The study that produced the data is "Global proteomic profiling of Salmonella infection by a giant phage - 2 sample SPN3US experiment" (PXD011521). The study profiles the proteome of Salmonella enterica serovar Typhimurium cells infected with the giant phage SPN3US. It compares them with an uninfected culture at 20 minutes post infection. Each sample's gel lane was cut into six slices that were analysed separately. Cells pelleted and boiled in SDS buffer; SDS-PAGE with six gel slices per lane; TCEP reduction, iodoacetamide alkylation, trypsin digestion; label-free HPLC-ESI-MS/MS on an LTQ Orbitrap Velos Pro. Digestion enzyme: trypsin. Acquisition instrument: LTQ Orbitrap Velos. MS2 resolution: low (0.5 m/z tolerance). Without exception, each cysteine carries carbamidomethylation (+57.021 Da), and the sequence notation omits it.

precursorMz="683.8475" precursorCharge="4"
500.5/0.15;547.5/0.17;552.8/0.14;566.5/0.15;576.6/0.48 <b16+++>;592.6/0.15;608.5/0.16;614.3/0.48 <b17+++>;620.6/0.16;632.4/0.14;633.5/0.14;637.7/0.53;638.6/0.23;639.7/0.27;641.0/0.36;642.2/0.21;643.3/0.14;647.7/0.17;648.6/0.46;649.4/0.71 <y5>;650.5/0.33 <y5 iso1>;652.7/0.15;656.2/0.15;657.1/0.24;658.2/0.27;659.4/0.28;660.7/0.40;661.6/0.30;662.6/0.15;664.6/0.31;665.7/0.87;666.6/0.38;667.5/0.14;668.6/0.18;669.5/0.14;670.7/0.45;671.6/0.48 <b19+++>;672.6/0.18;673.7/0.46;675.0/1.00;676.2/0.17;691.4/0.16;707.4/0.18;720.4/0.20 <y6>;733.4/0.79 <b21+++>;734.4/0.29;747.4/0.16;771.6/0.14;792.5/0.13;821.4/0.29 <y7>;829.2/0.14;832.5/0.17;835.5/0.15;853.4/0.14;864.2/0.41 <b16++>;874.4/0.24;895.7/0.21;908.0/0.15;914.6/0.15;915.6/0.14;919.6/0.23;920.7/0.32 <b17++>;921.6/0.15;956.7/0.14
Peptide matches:
  NVKPVHQMLHSVGLDALATANDMNR at M+1 (confidence 0.85)
  other (confidence 0.15)
Measured neutral mass: 2731.361 Da (M+1 peak) | Order not fixed by the main ion series: N1-A16, D22-R25